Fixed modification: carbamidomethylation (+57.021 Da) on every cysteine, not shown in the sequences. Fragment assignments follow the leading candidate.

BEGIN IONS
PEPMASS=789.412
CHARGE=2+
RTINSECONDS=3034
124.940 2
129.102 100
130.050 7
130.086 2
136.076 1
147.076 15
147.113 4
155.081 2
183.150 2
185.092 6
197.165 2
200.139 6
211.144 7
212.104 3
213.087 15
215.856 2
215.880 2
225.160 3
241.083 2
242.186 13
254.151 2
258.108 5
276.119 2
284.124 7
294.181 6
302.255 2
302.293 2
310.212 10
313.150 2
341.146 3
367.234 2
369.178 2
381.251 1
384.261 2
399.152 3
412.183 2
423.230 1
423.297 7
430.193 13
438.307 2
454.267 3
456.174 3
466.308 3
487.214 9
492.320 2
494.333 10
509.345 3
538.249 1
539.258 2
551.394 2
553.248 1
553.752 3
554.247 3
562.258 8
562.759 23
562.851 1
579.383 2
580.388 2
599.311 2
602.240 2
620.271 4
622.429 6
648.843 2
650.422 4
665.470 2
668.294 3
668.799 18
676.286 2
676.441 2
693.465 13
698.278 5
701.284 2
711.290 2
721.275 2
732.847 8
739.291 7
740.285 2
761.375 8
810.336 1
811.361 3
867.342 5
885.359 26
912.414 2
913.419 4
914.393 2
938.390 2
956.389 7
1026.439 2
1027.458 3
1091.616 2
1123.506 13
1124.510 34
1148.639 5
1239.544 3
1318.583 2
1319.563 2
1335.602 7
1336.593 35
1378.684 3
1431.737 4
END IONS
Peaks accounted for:
m/z 147.08: y1 +Q
m/z 276.12: y2 +E
m/z 430.19: y4 +PG
m/z 487.21: y5 +G
m/z 602.24: y6 +D
m/z 885.36: y9 +PGE
m/z 956.39: y10 +A
m/z 1378.68: y14
m/z 200.14: b2 +AK
m/z 509.35: b5 +PLV
m/z 622.43: b6 +L
m/z 693.47: b7 +A
m/z 1091.62: b11
m/z 1148.64: b12 +G
m/z 1431.74: b15 +PGE
m/z 130.05: y1-NH3
m/z 258.11: y2-H2O
m/z 412.18: y4-H2O
m/z 867.34: y9-H2O
m/z 938.39: y10-H2O
m/z 492.32: b5-NH3
m/z 676.44: b7-NH3
m/z 665.47: a7
m/z 212.10: internal GPG
m/z 284.12: internal PGE
m/z 310.21: internal PLV
m/z 341.15: internal GPGE
m/z 381.25: internal VLAP
m/z 399.15: internal PGED
m/z 423.30: internal PLVL
m/z 438.31: internal KPLV
m/z 456.17: internal PGEDG
m/z 494.33: internal PLVLA
Putative peptide: AKPLVLAPGEDGPGEQ, almost certain
PTMs: none
Calculated mass: 1576.8097 Da
Matched intensity: 31%
Cleavages seen: 9 of 15
Source protein: Peptidyl-prolyl cis-trans isomerase (Esi_0128_0017, D8LDW9)

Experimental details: organism=Ectocarpus siliculosus. Sample conditions: strain: Ec32; material: histones from isolated nuclei; extract: acid-extracted histones, SDS-PAGE gel band, protease digest. The proteins underwent trypsin digestion. Precursors were fragmented using HCD; instrument: Q Exactive HF-X.